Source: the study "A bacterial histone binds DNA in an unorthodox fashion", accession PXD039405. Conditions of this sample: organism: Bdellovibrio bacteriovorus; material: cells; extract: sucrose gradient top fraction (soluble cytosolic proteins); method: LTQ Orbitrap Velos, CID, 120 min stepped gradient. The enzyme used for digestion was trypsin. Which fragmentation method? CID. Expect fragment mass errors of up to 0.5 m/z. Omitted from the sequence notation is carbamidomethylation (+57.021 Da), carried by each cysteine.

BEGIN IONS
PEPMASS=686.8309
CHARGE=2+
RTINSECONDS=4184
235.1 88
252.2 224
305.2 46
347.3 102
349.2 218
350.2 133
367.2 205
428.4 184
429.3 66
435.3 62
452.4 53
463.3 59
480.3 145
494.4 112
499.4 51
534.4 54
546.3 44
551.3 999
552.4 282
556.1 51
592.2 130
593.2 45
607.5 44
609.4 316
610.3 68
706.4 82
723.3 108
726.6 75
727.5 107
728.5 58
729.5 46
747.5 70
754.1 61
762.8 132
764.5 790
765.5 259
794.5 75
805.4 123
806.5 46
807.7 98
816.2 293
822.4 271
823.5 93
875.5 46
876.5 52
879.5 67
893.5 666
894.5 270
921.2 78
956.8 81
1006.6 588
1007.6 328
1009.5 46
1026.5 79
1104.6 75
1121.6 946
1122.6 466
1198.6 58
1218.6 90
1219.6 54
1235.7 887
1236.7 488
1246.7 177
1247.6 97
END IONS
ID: HNDLENVGFTAR, 99%
Precursor error: -4.3 ppm
Intensity explained: 84%
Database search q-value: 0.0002
Protein: Alanine--tRNA ligase (alaS, P61698)
Taxon: Bdellovibrio bacteriovorus
Peak assignments: b2-17 = 235.1, b2 = 252.2, y3 = 347.3, b3-18 = 349.2, b3 = 367.2, a4 = 452.4, b4-17 = 463.3, b4 = 480.3, y4 = 494.4, y5-17 = 534.4, y5 = 551.3, y5 13C = 552.4, b5-17 = 592.2, b5-17 13C = 593.2, b5 = 609.4, b5 13C = 610.3, b6-17 = 706.4, b6 = 723.3, y7-17 = 747.5, y7 = 764.5, y7 13C = 765.5, a7 = 794.5, b7-17 = 805.4, b7-17 13C = 806.5, b7 = 822.4, b7 13C = 823.5, y8-18 = 875.5, y8-17 = 876.5, b8 = 879.5, y8 = 893.5, y8 13C = 894.5, y9 = 1006.6, y9 13C = 1007.6, b9-17 = 1009.5, b9 = 1026.5, y10-17 = 1104.6, y10 = 1121.6, y10 13C = 1122.6, b11 = 1198.6, y11-17 = 1218.6, y11-17 13C = 1219.6, y11 = 1235.7, y11 13C = 1236.7